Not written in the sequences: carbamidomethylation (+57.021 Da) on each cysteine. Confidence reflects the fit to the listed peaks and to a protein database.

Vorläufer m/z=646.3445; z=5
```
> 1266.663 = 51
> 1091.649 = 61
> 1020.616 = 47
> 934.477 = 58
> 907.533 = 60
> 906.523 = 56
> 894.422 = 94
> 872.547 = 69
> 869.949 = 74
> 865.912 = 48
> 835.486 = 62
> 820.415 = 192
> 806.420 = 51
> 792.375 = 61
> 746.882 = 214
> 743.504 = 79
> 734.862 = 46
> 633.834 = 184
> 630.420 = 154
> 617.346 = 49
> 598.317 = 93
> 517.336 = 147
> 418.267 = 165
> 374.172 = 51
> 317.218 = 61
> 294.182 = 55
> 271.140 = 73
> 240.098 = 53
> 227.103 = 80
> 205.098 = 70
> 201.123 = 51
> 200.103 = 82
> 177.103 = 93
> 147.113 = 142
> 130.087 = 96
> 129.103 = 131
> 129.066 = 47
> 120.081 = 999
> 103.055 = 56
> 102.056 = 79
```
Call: TDKFRPIHAEAPEFVEQSTTAEILVTGIK
Est. probability: 0.90
Molecular formula: C145H231N37O46 | Monoisotopic mass: 3226.6874 Da | Explained intensity: 73% | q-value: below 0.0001 | Taxon: Neurospora crassa | Neutral mass: 3226.686 Da | Residues the ladder does not order: T1-E10, P12-E13, Q17-A21, G27-I28
Ions assigned: E immonium (102.056), F immonium (120.081), y1-H2O (129.103), y1-NH3 (130.087), y1 (147.113), y4-NH3²⁺ (201.123), int. PE (227.103), y3 (317.218), int. PEF (374.172), y4 (418.267), y5 (517.336), b10²⁺ (598.317), y6 (630.420), b11²⁺ (633.834), y7 (743.504), b13²⁺ (746.882), b14²⁺ (820.415), b15²⁺ (869.949), y8 (872.547), b16²⁺ (934.477), b11 (1266.663)

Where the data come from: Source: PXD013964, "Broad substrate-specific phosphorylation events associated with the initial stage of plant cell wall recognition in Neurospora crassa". Sample: Neurospora crassa. Sample conditions: strain: FGSC 2489; genotype: wild type; medium: Vogel's salts, pre-grown on 2% sucrose; treatment: D-galacturonic acid + L-rhamnose; dose: 1 mM each; time: 2 minute. The protease here was trypsin. Instrument of acquisition: Q Exactive.